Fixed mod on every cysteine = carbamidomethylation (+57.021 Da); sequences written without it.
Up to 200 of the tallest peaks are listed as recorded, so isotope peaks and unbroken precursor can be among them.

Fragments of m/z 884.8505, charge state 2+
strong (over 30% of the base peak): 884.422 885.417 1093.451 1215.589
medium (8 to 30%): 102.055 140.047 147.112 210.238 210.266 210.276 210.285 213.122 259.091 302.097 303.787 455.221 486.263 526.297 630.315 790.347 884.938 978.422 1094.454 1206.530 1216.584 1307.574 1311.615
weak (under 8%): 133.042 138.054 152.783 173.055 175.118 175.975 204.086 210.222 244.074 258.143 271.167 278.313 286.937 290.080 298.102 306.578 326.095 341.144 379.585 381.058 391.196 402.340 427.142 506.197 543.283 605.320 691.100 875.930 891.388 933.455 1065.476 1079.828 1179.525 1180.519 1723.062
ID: GDECTIDSTCSGPNQK
Chance of being right: 90%
Modified residues: only the fixed ones; Theoretical neutral mass: 1767.7040 Da; Share of listed intensity explained: 32%; Backbone bonds with an ion: 12 of 15; Cleavage: one end was not made by the enzyme; Residues the ladder does not order: G1-D2, P13-Q15
Fragment assignments: 102.06 immonium E, 133.04 immonium C(cam), 147.11 y1, 173.06 b2, 258.14 y2-NH3, 302.10 b3, 486.26 y4, 543.28 y5, 630.32 y6, 790.35 y7, 891.39 y8, 978.42 y9, 1093.45 y10, 1094.45 y10 iso1, 1206.53 y11, 1307.57 y12

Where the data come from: This one is from Actinia fragacea. The enzyme used for digestion was trypsin. Instrument: Q Exactive HF; fragmentation: HCD.